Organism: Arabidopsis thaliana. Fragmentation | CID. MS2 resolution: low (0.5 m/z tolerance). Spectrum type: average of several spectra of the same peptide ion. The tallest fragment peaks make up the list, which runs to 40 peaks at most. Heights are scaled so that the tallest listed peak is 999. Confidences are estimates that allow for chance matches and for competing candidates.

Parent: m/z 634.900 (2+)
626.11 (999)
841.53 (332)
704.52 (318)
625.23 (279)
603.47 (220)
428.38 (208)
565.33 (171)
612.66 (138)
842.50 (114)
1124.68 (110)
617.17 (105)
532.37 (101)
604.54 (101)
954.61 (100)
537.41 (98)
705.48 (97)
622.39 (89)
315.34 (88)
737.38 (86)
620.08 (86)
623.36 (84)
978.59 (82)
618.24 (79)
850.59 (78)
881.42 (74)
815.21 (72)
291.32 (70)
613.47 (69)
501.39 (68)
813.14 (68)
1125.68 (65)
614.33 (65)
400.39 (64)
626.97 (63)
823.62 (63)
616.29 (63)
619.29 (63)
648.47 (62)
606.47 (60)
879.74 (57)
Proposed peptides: {"(itraq4)-GILHTALQK(itraq4)": "near certain, 99%"}
Mods: an iTRAQ 4-plex tag on the N-terminus and an iTRAQ 4-plex tag on K9; Matched intensity: 66%; Bond coverage: 7 of 8; Residues whose order the peaks leave open: G1-I2
Explained peaks: 291.32 [y1]; 315.34 [b2]; 400.39 [a3]; 428.38 [b3]; 532.37 [y3]; 537.41 [a4]; 565.33 [b4]; 603.47 [y4]; 604.54 [y4 isotope]; 626.11 [parent-H2O 2+]; 648.47 [b5-H2O]; 704.52 [y5]; 705.48 [y5 isotope]; 737.38 [b6]; 823.62 [y6-H2O]; 841.53 [y6]; 842.50 [y6 isotope]; 850.59 [b7]; 954.61 [y7]; 978.59 [b8]